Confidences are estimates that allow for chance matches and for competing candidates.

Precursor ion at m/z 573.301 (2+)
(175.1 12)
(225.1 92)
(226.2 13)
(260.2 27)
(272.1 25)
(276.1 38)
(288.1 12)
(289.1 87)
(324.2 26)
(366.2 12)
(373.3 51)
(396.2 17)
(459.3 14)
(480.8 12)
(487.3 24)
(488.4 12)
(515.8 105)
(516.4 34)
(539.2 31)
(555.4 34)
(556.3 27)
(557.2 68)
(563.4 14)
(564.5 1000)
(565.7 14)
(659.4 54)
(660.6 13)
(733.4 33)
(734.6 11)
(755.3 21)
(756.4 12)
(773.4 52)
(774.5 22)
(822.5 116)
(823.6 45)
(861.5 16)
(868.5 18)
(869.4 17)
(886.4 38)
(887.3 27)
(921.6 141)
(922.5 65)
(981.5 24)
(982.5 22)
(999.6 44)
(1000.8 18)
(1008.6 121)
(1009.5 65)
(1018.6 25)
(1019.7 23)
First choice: HSVYGNDILK
Reliability: 99%
Calculated mass: 1144.5877 Da | Protein match: GMP synthase [glutamine-hydrolyzing] (guaA, A0A7V9ZA55) | Location: 176-185 | Stretches of unproven order: G5-D7
Assignments:
  564.5 precursor-H2O(2+)
  921.6 y8
  1008.6 y9
  822.5 y7
  225.1 b2
  1009.5 y9 M+1
  922.5 y8 M+1
  659.4 y6
  773.4 b7
  373.3 y3
  823.6 y7 M+1
  999.6 b9
  886.4 b8
  887.3 b8 M+1
  260.2 y2
  324.2 b3
  487.3 b4
  981.5 b9-H2O
  774.5 b7 M+1
  755.3 b7-H2O
  1000.8 b9 M+1
  756.4 b7-H2O M+1

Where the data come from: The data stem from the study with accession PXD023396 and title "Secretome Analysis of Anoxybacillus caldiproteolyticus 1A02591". Sample origin: Thermaerobacillus caldiproteolyticus. Recorded for this sample: strain: 1A02591; material: culture supernatant (secretome); medium: casein medium (0.3% casein, 0.2% yeast extract, artificial seawater, pH 7.5); time: 12 h growth at 55°C; extract: TCA/acetone precipitated proteins, trypsin digest; genome: JAEILW000000000. The digesting enzyme was trypsin. Instrument = LTQ Orbitrap Elite; fragmentation = CID. Fragment masses are of low resolution, good to about 0.5 m/z.